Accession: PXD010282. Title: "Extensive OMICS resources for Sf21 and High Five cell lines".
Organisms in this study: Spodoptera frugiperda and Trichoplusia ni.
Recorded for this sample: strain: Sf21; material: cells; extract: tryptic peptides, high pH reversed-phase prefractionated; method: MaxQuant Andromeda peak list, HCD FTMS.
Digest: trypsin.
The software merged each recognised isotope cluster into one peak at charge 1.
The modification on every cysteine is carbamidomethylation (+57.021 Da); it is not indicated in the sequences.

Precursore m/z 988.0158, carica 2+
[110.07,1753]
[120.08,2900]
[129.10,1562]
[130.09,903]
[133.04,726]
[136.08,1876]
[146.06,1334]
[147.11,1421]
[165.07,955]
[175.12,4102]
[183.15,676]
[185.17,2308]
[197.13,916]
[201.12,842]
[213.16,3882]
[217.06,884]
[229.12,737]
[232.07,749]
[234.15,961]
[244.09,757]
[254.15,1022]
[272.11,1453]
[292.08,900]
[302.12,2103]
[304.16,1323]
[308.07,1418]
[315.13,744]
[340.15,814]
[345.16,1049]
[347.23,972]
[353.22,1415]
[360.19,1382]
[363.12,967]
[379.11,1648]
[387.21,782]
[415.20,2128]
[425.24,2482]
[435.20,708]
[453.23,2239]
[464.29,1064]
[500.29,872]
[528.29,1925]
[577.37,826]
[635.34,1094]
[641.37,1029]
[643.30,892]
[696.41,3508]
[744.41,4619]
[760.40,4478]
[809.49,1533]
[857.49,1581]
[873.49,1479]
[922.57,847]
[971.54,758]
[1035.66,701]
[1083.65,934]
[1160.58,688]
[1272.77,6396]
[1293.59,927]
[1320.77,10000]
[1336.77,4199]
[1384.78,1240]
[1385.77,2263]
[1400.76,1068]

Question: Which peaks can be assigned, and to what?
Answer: y(1) +R (175.12), y(2) +E (304.16), y(3) +M (435.20), y(6) +PVI (744.41), y(7) +L (857.49), y(9) +LL (1083.65), y(12) +PGM[+15.9949] (1384.78), b(2) +IV (213.16), b(3) +M[+15.9949] (360.19), y(12)-64 (1320.77), a(2) (185.17), imm C(cam) (133.04)

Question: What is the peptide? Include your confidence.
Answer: IVM[+15.9949]CAPGM[+15.9949]LLLPVIMER, 0.99

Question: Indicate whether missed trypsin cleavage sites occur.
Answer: No site was missed.

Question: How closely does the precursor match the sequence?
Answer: Theoretical m/z = 988.0160, thus error = -0.2 ppm.

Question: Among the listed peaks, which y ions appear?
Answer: y1, y2, y3, y6, y7, y9 and y12.

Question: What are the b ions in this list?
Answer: b2 and b3.